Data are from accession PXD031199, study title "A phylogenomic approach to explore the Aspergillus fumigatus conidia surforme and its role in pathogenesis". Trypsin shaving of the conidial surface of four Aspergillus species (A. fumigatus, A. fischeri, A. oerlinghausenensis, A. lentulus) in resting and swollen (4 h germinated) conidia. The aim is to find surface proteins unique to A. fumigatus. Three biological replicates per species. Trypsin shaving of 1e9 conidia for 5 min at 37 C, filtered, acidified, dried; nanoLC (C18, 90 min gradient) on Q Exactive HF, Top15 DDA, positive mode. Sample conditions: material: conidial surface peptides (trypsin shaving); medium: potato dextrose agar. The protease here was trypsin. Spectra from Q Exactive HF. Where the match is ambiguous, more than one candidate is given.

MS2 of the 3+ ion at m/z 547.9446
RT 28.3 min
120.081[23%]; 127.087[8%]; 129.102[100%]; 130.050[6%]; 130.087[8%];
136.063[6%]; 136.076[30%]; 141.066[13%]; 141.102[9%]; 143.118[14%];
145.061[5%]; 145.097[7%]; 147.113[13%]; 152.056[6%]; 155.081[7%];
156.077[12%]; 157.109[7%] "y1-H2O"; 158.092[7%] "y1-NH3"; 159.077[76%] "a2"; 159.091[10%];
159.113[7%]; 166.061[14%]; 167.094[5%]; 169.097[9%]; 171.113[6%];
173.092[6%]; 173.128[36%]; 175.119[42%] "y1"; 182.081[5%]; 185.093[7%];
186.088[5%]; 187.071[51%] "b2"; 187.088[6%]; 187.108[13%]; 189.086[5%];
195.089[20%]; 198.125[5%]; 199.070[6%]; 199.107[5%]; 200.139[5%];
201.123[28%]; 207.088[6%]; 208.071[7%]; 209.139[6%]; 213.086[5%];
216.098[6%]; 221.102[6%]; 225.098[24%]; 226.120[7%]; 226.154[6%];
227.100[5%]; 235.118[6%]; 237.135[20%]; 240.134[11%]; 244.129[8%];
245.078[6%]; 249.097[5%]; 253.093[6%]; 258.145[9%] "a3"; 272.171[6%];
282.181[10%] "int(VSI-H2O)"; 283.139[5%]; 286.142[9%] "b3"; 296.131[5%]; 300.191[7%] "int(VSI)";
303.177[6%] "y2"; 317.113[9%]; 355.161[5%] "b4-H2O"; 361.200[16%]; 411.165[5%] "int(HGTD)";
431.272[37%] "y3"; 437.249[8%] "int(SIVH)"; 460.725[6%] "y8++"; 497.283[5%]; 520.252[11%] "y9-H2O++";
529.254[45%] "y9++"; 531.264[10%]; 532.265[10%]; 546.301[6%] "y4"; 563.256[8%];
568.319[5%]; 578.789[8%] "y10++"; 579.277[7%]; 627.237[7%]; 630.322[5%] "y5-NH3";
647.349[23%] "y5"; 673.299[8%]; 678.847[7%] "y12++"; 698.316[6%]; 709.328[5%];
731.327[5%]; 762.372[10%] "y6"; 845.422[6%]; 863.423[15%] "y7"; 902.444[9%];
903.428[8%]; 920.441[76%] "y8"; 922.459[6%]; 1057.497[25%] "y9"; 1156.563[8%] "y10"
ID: DAVSIVHGTDTDKQR, probability 0.99
Molecular formula: C67H112N22O26
Calculated mass: 1640.8118 Da
Bonds covered: 12 of 14
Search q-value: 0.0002